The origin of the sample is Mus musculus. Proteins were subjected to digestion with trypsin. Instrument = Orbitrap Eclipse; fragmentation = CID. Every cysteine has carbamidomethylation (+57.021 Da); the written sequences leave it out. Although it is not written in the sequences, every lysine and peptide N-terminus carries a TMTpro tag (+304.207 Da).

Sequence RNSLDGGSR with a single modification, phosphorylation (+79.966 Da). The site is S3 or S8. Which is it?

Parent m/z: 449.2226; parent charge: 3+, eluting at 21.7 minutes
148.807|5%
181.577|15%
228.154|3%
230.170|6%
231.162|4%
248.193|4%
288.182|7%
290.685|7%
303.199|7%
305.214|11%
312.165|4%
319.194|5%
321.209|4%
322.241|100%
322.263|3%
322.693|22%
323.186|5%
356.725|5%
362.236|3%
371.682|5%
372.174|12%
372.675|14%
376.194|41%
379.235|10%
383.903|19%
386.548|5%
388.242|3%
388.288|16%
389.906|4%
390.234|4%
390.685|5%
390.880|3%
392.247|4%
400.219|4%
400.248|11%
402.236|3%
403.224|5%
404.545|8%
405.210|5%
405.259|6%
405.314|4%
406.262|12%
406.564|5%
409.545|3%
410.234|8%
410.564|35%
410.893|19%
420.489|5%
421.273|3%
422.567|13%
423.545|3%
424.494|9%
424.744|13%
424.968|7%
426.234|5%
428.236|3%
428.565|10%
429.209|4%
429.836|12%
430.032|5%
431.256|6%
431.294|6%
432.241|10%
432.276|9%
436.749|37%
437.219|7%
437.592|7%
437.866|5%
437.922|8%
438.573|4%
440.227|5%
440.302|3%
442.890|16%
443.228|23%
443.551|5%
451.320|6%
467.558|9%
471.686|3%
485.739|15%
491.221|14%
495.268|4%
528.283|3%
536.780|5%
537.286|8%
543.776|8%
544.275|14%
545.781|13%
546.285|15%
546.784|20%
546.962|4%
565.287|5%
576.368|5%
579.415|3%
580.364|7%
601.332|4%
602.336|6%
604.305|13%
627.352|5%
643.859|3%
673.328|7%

Compatible with y_4 at 376.194, b_5²⁺ at 485.739 and y_5 at 491.221: S3. Not compatible: S8. It sits on S3: RNS[Phospho]LDGGSR.

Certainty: 99%
Fragment assignments:
231.162  b_1²⁺
288.182  b_2²⁺
305.214  whole tag
322.693  b_3-H3PO4²⁺
371.682  b_3²⁺
376.194  y_4
379.235  b_4-H3PO4²⁺
436.749  b_5-H3PO4²⁺
443.551  precursor-NH3³⁺
485.739  b_5²⁺
491.221  y_5
537.286  b_8-H3PO4²⁺
604.305  y_6
673.328  y_7-H3PO4